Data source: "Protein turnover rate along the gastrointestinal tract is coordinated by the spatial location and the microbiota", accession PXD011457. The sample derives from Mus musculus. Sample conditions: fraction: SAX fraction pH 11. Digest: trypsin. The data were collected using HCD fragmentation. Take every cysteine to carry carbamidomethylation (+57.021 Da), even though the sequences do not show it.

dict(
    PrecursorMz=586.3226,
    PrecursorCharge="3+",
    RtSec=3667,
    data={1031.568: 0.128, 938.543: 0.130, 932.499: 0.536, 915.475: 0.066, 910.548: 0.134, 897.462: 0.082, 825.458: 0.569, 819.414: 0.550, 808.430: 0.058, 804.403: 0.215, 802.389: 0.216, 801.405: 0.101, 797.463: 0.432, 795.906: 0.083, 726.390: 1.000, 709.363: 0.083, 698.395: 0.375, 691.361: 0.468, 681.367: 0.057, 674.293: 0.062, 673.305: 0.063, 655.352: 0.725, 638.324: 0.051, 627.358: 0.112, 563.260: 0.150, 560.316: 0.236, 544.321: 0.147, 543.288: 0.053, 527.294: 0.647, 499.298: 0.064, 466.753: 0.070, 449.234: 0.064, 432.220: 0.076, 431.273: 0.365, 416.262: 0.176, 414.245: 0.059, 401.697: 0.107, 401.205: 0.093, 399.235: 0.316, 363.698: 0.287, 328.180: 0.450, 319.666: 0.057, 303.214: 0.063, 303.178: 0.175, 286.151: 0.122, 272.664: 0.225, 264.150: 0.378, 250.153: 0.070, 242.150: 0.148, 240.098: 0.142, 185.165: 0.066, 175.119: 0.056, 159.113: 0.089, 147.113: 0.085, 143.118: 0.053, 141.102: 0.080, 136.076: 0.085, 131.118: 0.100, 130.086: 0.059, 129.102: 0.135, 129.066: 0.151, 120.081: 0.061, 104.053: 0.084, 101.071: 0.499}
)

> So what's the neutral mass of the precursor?
1755.946 Da, which is the difference m/z − 1.00728 multiplied by 3.

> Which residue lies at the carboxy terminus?
Lysine, K.

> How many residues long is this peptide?
Its length is 14 residues.

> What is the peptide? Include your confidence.
RELQQAVLQMEQRK
How sure: 99%

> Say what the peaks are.
101.071  Imm-Q
104.053  Imm-M
129.102  y1-H2O
130.086  y1-NH3
147.113  y1
242.150  internal-LQ
264.150  b4²⁺
286.151  b2
303.214  y2
319.666  b5-NH3²⁺
328.180  b5²⁺
363.698  b6²⁺
399.235  b3
401.205  y6-H2O²⁺
401.697  y6-NH3²⁺
414.245  y3-NH3
431.273  y3
466.753  y7²⁺
499.298  a4
527.294  b4
543.288  y4-NH3
560.316  y4
627.358  a5
638.324  b5-NH3
655.352  b5
691.361  y5
698.395  a6
709.363  b6-NH3
726.390  b6
797.463  a7
801.405  y6-H2O
802.389  y6-NH3
808.430  b7-NH3
819.414  y6
825.458  b7
910.548  a8
915.475  y7-NH3
932.499  y7
938.543  b8
1031.568  y8

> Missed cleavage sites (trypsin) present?
2, located after R1 and R13.